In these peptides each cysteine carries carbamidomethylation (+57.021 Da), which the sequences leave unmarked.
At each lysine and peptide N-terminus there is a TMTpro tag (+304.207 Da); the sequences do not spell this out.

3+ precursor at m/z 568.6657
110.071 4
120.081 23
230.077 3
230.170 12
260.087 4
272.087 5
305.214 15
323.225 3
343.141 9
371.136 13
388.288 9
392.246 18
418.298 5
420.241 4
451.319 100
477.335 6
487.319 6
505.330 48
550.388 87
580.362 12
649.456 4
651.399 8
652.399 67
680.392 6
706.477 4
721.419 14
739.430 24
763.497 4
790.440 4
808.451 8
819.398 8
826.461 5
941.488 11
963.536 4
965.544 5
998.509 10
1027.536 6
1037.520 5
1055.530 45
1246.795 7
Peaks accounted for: 451.32 y1 | 550.39 y2 | 649.46 y3 | 706.48 y4 | 763.50 y5 | 392.25 b1 | 505.33 b2 | 652.40 b3 | 739.43 b4 | 826.46 b5 | 941.49 b6 | 998.51 b7 | 1055.53 b8 | 487.32 b2-H2O | 721.42 b4-H2O | 808.45 b5-H2O | 1037.52 b8-H2O | 477.34 a2 | 1027.54 a8 | 230.08 internal N[Deamidated]GG | 260.09 internal SN[Deamidated]G | 120.08 F immonium | 305.21 cleaved tag
Rank 1: SLFSSN[Deamidated]GGVVK - very high
Calculated mass: 1702.9751 Da | Mass error: +0.1 ppm | Intensity explained: 81% | Cleavages seen: 10 of 10 | From protein: Polypyrimidine tract-binding protein 1 (Ptbp1, P17225) | Location: 496-506 | Organism: Mus musculus | Neutral mass: 1702.975 Da

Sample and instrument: This one is from Mus musculus. Sample details: material: chondrocytes; extract: total protein (unenriched); fraction: 01. The protein sample was treated with trypsin for digestion. Instrument = Orbitrap Fusion Lumos.